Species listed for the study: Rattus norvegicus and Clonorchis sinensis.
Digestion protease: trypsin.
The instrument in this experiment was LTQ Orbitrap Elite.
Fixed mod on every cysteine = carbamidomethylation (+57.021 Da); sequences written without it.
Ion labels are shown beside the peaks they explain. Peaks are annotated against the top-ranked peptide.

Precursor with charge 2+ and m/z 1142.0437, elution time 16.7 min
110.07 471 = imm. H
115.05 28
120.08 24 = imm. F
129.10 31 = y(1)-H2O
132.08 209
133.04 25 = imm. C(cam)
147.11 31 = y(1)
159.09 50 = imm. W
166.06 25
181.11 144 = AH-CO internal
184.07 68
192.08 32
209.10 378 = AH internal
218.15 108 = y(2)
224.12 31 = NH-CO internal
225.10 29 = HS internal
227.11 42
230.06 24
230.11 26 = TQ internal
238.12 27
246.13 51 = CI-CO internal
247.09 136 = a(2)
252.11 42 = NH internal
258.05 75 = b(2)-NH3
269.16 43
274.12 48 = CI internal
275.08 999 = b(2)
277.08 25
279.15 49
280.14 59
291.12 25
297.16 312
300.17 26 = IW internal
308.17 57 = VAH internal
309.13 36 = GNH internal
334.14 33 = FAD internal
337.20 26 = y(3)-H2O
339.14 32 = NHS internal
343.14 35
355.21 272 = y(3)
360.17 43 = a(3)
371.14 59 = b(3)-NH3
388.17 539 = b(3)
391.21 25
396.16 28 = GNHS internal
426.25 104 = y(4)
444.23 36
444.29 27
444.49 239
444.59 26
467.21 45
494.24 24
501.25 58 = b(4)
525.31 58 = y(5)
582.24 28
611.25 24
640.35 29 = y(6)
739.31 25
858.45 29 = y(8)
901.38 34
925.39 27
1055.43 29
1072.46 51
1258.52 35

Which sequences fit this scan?
1. NCIIWGNHSNTQFADVAHAK: 0.99

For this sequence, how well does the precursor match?
Compared with the calculated m/z (1142.0398), the error amounts to +3.4 ppm.

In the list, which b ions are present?
b2, b3 and b4.

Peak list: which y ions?
y1, y2, y3, y4, y5, y6 and y8.